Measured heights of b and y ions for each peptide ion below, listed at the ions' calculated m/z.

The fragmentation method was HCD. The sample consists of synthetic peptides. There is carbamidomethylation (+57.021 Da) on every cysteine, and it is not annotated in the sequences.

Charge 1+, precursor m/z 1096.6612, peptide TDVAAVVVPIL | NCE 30
217.082 2 b2+
245.186 2 y2+
316.150 11 b3+
342.239 18 y3+
387.187 13 b4+
441.307 7 y4+
458.225 48 b5+
557.293 100 b6+
656.361 51 b7+
755.430 4 b8+

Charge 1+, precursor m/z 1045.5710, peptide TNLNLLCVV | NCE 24
216.098 2 b2+
329.182 5 b3+
377.185 9 y3+
443.225 17 b4+
490.269 9 y4+
556.309 73 b5+
603.353 10 y5+
669.393 98 b6+
717.396 9 y6+
829.424 57 b7+
830.480 9 y7+
928.492 100 b8+

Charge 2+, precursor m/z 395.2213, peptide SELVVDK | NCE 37
147.113 47 y1+
217.082 53 b2+
262.140 100 y2+
330.166 5 b3+
361.208 53 y3+
460.277 20 y4+
573.361 11 y5+

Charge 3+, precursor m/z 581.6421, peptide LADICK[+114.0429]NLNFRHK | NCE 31
147.113 10 y1+
185.128 24 b2+
284.172 5 y2+
300.155 22 b3+
440.273 6 y3+
585.828 8 y8++
587.341 6 y4+
665.844 45 y9++
701.384 15 y5+
722.385 39 y10++
779.899 100 y11++
814.468 6 y6+
815.408 77 b6+
928.511 11 y7+
1170.649 4 y8+

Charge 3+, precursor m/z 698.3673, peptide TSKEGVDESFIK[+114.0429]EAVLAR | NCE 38
175.119 26 y1+
189.087 5 b2+
246.156 12 y2+
317.182 3 b3+
359.240 21 y3+
446.225 9 b4+
450.767 8 y7++
458.309 26 y4+
503.246 2 b5+
507.309 5 y8++
529.346 67 y5+
602.314 7 b6+
658.388 100 y6+
717.341 9 b7+
846.384 4 b8+
900.526 84 y7+
933.416 8 b9+
1013.610 28 y8+
1080.484 7 b10+
1160.679 9 y9+
1193.568 3 b11+
1247.711 7 y10+
1376.753 2 y11+
1491.780 3 y12+

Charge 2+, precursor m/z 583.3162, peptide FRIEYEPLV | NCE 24
118.086 9 y1+
231.170 2 y2+
304.177 1 b2+
328.223 36 y3+
419.708 11 b6++
457.266 2 y4+
468.235 70 b7++
524.777 11 b8++
546.303 4 b4+
709.367 10 b5+
838.409 100 b6+
935.462 3 b7+
1048.546 28 b8+

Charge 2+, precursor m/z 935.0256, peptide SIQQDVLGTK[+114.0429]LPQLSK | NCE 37
147.113 6 y1+
201.123 15 b2+
234.145 11 y2+
329.182 13 b3+
347.229 18 y3+
475.287 5 y4+
572.340 100 y5+
671.336 3 b6+
685.424 17 y6+
927.562 5 y7+
1028.610 6 y8+
1085.631 19 y9+
1198.715 9 y10+
1297.784 2 y11+
1412.811 3 y12+

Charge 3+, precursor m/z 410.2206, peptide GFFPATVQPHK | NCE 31
147.113 13 y1+
191.116 1 y3++
205.097 30 b2+
284.172 24 y2+
355.203 4 y6++
381.224 100 y3+
390.722 6 y7++
439.248 84 y8++
509.283 11 y4+
512.782 10 y9++
608.352 19 y5+
709.399 62 y6+
780.436 69 y7+
877.489 12 y8+

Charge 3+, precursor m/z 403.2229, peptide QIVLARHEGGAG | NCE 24
147.076 21 y2+
204.098 2 y3+
242.150 6 b2+
261.119 4 y4+
377.683 13 y8++
390.162 4 y5+
434.225 55 y9++
483.759 100 y10++
502.785 2 b9++
527.221 2 y6+
531.296 19 b10++
540.301 19 y11++
566.815 9 b11++
683.322 6 y7+
754.359 11 y8+
867.443 4 y9+

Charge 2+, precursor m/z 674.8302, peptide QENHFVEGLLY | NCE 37
182.081 100 y1+
258.108 8 b2+
295.165 66 y2+
328.643 9 b5++
372.151 7 b3+
378.177 3 b6++
442.698 3 b7++
471.209 9 b8++
509.210 44 b4+
584.293 3 b10++
656.279 65 b5+
755.347 33 b6+
884.390 15 b7+
941.411 87 b8+
1054.495 28 b9+